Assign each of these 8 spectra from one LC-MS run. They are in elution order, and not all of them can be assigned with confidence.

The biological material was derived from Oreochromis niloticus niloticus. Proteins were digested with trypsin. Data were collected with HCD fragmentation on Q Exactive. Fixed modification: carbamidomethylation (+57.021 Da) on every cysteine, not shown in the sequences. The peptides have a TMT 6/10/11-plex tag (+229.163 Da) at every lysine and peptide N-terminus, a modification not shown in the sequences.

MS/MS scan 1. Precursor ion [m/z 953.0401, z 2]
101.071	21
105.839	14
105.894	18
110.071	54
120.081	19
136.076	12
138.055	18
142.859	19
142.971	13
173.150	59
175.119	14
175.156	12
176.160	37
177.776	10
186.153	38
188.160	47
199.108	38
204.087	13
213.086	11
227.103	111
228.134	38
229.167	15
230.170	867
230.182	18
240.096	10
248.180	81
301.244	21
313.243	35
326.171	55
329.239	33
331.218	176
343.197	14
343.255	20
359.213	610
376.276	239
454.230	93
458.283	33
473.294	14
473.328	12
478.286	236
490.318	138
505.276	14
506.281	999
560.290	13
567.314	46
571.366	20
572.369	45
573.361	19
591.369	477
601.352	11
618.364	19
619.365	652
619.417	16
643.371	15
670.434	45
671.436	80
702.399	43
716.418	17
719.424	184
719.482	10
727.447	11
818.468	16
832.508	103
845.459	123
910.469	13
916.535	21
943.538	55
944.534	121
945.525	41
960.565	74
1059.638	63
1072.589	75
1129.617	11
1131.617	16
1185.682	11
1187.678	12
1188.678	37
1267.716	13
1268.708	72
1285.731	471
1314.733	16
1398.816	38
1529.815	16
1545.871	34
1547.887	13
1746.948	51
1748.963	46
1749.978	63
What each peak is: Q immonium (101.071); F immonium (120.081); int(PE-CO) (199.108); int(PE) (227.103); int(VQ) (228.134); cleaved tag (230.170); int(PEV) (326.171); a1 (331.218); int(LQT) (343.197); b1 (359.213); y1 (376.276); int(PEVQ) (454.230); y2-NH3 (473.294); a2 (478.286); y2 (490.318); b2 (506.281); int(PEVQL) (567.314); y3-H2O (573.361); y3 (591.369); b3-H2O (601.352); b3 (619.365); y9^2 (643.371); y4-NH3 (702.399); b4 (716.418); y4 (719.424); y5 (832.508); b5 (845.459); a6 (916.535); p-H2O^2 (943.538); b6 (944.534); y6 (960.565); y7 (1059.638); b7 (1072.589); b8 (1185.682); y8 (1188.678); y9-H2O (1267.716); y9-NH3 (1268.708); y9 (1285.731); y10 (1398.816); y11 (1545.871)
Candidate sequences:
1. EFIPEVQLQTNK picked at isotope +1	90%
Elemental formula: C81[13C]8H144N18[15N]2O25
Matched intensity: 84%
From protein: Prothrombin (f2, A0A669E3T1)

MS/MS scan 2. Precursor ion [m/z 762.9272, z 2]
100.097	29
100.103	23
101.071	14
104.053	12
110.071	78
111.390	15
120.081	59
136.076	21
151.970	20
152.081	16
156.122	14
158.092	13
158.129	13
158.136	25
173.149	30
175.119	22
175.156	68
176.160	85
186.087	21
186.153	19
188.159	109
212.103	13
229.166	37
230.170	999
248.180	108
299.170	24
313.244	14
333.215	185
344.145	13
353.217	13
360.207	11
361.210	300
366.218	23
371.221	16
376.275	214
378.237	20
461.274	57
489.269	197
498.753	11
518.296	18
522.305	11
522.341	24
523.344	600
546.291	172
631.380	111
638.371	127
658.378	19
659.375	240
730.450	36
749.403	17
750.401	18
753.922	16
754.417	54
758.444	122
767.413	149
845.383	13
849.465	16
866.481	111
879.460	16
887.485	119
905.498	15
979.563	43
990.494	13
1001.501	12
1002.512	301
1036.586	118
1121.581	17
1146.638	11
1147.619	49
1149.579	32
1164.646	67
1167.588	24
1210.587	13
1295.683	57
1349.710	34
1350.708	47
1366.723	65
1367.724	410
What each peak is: Q immonium (101.071); M immonium (104.053); F immonium (120.081); int(QG-CO) (158.092); int(QG) (186.087); cleaved tag (230.170); int(QGL) (299.170); a1 (333.215); int(VED) (344.145); b1 (361.210); y1 (376.275); a2 (461.274); b2 (489.269); a3 (518.296); y2 (523.344); b3 (546.291); a4 (631.380); y3 (638.371); b4 (659.375); a5 (730.450); y4-H2O (749.403); p-H2O^2 (753.922); p-NH3^2 (754.417); b5 (758.444); y4 (767.413); y5 (866.481); b6 (887.485); y6 (979.563); b7 (1002.512); y7 (1036.586); a8 (1121.581); y8-H2O (1146.638); y8-NH3 (1147.619); b8 (1149.579); y8 (1164.646)
Candidate sequences:
1. MQGLVEDFK	99%
Elemental formula: C63[13C]8H115N13[15N]2O19S
Matched intensity: 74%
Cleavage: one end was not made by the enzyme

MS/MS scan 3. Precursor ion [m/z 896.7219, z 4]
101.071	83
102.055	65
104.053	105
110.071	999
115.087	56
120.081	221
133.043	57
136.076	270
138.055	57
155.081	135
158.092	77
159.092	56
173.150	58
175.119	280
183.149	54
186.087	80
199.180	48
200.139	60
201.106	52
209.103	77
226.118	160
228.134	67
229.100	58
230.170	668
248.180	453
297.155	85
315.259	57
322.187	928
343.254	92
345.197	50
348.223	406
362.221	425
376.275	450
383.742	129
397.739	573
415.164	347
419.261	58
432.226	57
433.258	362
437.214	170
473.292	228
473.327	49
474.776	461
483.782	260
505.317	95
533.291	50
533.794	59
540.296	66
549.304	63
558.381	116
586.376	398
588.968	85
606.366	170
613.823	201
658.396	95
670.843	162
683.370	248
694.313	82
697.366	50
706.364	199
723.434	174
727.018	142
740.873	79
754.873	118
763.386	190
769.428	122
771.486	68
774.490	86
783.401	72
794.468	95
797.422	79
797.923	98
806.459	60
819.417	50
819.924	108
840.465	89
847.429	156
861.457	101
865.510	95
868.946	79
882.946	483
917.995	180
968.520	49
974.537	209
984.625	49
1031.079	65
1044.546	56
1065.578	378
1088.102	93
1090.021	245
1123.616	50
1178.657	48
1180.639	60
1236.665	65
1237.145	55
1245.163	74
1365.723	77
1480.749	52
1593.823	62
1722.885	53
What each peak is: Q immonium (101.071); E immonium (102.055); M immonium (104.053); H immonium (110.071); Y immonium (136.076); int(GAP) (226.118); cleaved tag (230.170); int(AGAP) (297.155); b1 (345.197); y1 (376.275); int(PMAD) (415.164); b2 (432.226); y2 (505.317); y8^2 (533.291); y8^2 iso1 (533.794); b15^3 (588.968); y3 (606.366); b4 (658.396); b10^2 (697.366); b19^3 (727.018); y4 (769.428); b5 (771.486); b12^2 (783.401); y5 (840.465); b14^2 (847.429); b15^2 (882.946); y7 (968.520); y8 (1065.578); b19^2 (1090.021); y9 (1178.657); b27-NH3^2 (1480.749)
Candidate sequences:
1. DSLIIYQGHHGDAGAPMADIILPGAAYTEK picked at isotope +1	99%
Elemental formula: C155[13C]8H254N38[15N]2O48S
Matched intensity: 36%
From protein: NADH-ubiquinone oxidoreductase 75 kDa subunit, mitochondrial (NDUFS1, I3KDG7)

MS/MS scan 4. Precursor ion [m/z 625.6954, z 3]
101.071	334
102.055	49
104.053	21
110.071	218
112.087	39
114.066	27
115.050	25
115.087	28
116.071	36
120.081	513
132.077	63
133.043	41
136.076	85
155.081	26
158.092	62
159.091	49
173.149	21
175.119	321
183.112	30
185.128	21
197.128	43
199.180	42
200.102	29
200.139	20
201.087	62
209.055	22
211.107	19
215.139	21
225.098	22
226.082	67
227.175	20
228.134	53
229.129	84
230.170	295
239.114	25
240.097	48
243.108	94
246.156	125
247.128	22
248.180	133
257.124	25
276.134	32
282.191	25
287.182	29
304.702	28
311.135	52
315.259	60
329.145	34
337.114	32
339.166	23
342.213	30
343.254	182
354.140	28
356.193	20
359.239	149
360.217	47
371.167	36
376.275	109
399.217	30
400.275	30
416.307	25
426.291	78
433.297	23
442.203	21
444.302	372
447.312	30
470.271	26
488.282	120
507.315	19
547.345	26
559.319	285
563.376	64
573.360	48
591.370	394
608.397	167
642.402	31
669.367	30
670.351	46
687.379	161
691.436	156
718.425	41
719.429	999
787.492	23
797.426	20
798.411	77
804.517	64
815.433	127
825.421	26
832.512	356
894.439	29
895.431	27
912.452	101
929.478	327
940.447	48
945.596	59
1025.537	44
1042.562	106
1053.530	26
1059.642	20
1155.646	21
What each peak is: Q immonium (101.071); E immonium (102.055); R-NH3 immonium (112.087); F immonium (120.081); y1-NH3 (158.092); y1 (175.119); int(IA) (185.128); int(IL-CO) (199.180); int(QA) (200.102); int(LN-CO) (200.139); int(AE) (201.087); int(IL) (227.175); int(LN) (228.134); y2-NH3 (229.129); cleaved tag (230.170); int(NQ) (243.108); y2 (246.156); int(QQ) (257.124); int(FQ) (276.134); int(QAE-H2O) (311.135); a1 (315.259); int(QAE) (329.145); y3-NH3 (342.213); b1 (343.254); int(LNQ) (356.193); y3 (359.239); int(NQQ) (371.167); y7-H2O^2 (399.217); a2 (416.307); b2-H2O (426.291); int(NQQA) (442.203); b2 (444.302); y4-H2O (470.271); y4 (488.282); y5 (559.319); a3 (563.376); b3-H2O (573.360); b3 (591.370); y6-H2O (669.367); y6-NH3 (670.351); y6 (687.379); a4 (691.436); b4 (719.429); y7-H2O (797.426); y7-NH3 (798.411); a5 (804.517); y7 (815.433); b5 (832.512); y8-NH3 (912.452); y8 (929.478); b6 (945.596); y9-NH3 (1025.537); y9 (1042.562); b7 (1059.642); y10 (1155.646)
Candidate sequences:
1. LTFQILNQQAEIAR picked at isotope +1	99%
Elemental formula: C81[13C]4H141N22[15N]O24
Matched intensity: 78%
From protein: Golgin subfamily A member 4 (si:ch211-14a17.10, A0A669CZR7)

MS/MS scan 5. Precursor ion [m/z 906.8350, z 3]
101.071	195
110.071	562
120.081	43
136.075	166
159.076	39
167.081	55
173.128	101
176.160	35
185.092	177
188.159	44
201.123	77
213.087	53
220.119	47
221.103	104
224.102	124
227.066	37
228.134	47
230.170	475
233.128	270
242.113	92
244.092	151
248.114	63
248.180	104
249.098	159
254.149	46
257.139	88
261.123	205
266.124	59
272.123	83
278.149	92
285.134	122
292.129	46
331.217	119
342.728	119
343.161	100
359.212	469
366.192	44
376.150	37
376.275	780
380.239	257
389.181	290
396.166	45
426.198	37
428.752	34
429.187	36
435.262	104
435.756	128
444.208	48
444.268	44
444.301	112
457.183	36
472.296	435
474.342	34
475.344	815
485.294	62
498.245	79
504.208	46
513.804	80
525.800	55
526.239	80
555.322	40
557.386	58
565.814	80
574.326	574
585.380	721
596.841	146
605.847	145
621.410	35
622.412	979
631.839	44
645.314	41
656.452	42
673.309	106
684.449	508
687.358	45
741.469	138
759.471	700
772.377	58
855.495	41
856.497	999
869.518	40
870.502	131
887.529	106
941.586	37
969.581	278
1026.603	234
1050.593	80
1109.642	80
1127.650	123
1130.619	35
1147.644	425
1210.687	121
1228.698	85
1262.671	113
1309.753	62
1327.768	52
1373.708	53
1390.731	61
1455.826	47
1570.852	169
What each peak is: Q immonium (101.071); H immonium (110.071); F immonium (120.081); Y immonium (136.075); int(GT) (159.076); int(TV-CO) (173.128); int(DP-CO) (185.092); int(TV) (201.123); int(DP) (213.087); int(VQ) (228.134); cleaved tag (230.170); int(PY-CO) (233.128); int(QD) (244.092); int(HF-CO) (257.139); int(PY) (261.123); int(QH) (266.124); int(VGD) (272.123); int(HF) (285.134); int(YQ) (292.129); a1 (331.217); int(VQD) (343.161); b1 (359.212); int(DPY) (376.150); y1 (376.275); y4^2 (380.239); int(PYQ) (389.181); int(YQH) (429.187); y5-NH3^2 (435.756); int(TVQD) (444.208); y5^2 (444.268); a2 (444.301); b2 (472.296); y2 (475.344); int(QDPY) (504.208); y6^2 (525.800); int(PYQH) (526.239); a3 (557.386); y7-NH3^2 (565.814); y7^2 (574.326); b3 (585.380); y3 (622.412); y8^2 (631.839); a4 (656.452); int(PYQHF) (673.309); b4 (684.449); y9-NH3^2 (687.358); b5 (741.469); y4 (759.471); int(PYQHFV) (772.377); b6 (856.497); y5-NH3 (870.502); y5 (887.529); a7 (941.586); b7 (969.581); b8 (1026.603); y6 (1050.593); b9-H2O (1109.642); b9 (1127.650); y7-NH3 (1130.619); y7 (1147.644); b10-H2O (1210.687); b10 (1228.698); y8 (1262.671); b11-H2O (1309.753); b11 (1327.768); y9-NH3 (1373.708); y9 (1390.731); b12 (1455.826); b13 (1570.852)
Candidate sequences:
1. EILVGDLGTTVQDPYQHFVK picked at isotope +1	99%
Elemental formula: C119[13C]8H199N27[15N]2O36
Matched intensity: 87%
From protein: Cofilin 1 (CFL1, I3JDA8)

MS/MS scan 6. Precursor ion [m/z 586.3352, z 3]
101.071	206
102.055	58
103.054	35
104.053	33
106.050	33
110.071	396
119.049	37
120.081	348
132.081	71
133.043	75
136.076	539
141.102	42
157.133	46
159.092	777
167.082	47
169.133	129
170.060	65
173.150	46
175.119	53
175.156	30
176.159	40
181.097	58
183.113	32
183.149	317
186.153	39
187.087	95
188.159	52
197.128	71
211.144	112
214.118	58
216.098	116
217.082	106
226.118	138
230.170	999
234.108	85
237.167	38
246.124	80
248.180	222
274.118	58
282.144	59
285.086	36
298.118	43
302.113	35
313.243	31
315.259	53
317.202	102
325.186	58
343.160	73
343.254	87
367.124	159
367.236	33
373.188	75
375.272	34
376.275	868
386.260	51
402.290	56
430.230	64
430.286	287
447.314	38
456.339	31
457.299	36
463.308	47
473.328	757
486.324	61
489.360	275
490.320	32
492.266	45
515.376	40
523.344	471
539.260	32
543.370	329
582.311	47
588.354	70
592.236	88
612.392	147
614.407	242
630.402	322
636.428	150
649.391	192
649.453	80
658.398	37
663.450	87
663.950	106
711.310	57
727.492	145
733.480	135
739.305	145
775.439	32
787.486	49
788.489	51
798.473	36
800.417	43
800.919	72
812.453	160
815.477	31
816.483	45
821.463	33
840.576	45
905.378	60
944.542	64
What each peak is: Q immonium (101.071); C(cam) immonium (133.043); Y immonium (136.076); W immonium (159.092); cleaved tag (230.170); b1 (317.202); y1 (376.275); a2 (402.290); b2 (430.286); y2 (489.360); a3 (515.376); b3 (543.370); b4-H2O (612.392); b4 (630.402); y3 (649.391); a5 (788.489); b5-H2O (798.473); y4 (812.453); b5 (816.483); b6 (944.542)
Candidate sequences:
1. SLISWQYCLK picked at isotope +1	99%
Elemental formula: C76[13C]8H132N16[15N]2O20S
Matched intensity: 43%
From protein: Desmoplakin a (DSP, I3JTG4)

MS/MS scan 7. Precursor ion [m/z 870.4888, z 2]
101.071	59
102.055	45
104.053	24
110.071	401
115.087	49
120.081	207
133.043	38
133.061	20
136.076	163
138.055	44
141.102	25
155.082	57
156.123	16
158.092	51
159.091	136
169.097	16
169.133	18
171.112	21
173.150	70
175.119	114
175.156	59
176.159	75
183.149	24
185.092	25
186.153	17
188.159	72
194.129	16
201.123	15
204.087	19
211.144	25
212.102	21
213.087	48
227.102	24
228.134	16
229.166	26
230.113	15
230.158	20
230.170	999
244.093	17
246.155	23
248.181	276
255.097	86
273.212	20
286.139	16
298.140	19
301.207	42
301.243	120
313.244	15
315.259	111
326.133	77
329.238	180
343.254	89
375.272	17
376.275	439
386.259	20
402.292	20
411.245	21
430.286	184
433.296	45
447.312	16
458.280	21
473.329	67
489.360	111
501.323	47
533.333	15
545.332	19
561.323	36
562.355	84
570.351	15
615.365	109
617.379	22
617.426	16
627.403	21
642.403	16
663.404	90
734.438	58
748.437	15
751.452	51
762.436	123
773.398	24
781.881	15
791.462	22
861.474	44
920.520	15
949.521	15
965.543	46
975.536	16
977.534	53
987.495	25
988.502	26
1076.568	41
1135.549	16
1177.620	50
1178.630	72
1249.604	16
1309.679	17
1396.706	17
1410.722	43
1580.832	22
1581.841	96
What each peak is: Q immonium (101.071); F immonium (120.081); W immonium (159.091); cleaved tag (230.170); a1 (301.243); b1 (329.238); y1 (376.275); a2 (402.292); b2 (430.286); a3 (473.329); b3 (501.323); y2-NH3 (545.332); y2 (562.355); b4 (615.365); y3 (663.404); a5 (734.438); b5 (762.436); y4 (791.462); p-NH3^2 (861.474); y5 (977.534); b7 (1076.568); b8 (1177.620); b8 iso1 (1178.630); y8 (1309.679)
Candidate sequences:
1. VTANFWQTWK picked at isotope +1	99%
Elemental formula: C78[13C]8H125N17[15N]2O19
Matched intensity: 49%
From protein: Pre-mRNA-splicing factor SYF1 (XAB2, A0A669C9Q9)

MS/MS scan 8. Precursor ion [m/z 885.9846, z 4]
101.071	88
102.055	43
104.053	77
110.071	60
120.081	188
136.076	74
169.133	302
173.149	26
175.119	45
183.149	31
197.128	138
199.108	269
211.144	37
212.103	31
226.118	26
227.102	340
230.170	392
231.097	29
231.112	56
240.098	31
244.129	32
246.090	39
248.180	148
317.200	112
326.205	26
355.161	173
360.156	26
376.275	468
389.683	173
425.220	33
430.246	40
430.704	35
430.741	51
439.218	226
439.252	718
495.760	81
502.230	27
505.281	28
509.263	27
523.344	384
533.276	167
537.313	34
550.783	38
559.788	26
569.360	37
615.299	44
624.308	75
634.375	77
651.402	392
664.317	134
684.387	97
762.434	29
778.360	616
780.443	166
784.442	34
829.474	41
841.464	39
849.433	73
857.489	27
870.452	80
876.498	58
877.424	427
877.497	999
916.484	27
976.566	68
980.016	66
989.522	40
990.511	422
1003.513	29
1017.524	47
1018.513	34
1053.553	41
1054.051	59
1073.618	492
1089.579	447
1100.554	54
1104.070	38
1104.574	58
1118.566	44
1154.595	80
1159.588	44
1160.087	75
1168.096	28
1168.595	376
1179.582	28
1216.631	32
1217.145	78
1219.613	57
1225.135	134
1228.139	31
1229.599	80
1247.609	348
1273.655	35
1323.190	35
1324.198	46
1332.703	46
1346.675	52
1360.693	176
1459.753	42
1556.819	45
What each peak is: Q immonium (101.071); E immonium (102.055); M immonium (104.053); F immonium (120.081); int(VP-CO) (169.133); int(VP) (197.128); int(PE-CO) (199.108); int(PN) (212.103); int(PE) (227.102); cleaved tag (230.170); int(TE) (231.097); int(MN) (246.090); b1 (317.200); y3^2 (326.205); int(PEQ) (355.161); y1 (376.275); y5-H2O^2 (430.246); y5-NH3^2 (430.741); int(P[Oxidation]VPE) (439.218); y5^2 (439.252); int(PEQF) (502.230); a3 (505.281); y2 (523.344); b3 (533.276); int(PNK) (569.360); y3-NH3 (634.375); y3 (651.402); b4 (664.317); int(PNKD) (684.387); y4-H2O (762.434); b5 (778.360); y4 (780.443); b11^2 (829.474); a6 (849.433); int(PNKDGE) (870.452); b6 (877.424); y5 (877.497); y6 (976.566); b14^2 (980.016); b7 (990.511); b15^2 (1053.553); b15^2 iso1 (1054.051); b8 (1089.579); b16^2 (1104.070); b16^2 iso1 (1104.574); b17-H2O^2 (1159.588); b17-NH3^2 (1160.087); b17^2 (1168.595); b18-NH3^2 (1216.631); b18^2 (1225.135)
Candidate sequences:
1. SSEMNVLVPNKDGEFTEIP[Oxidation]VPEQFK picked at isotope +3	80%
2. SSEMNVLVP[Oxidation]NKDGEFTEIPVPEQFK picked at isotope +3	10%
From protein: Adenylyl cyclase-associated protein (CAP1, I3K7S3)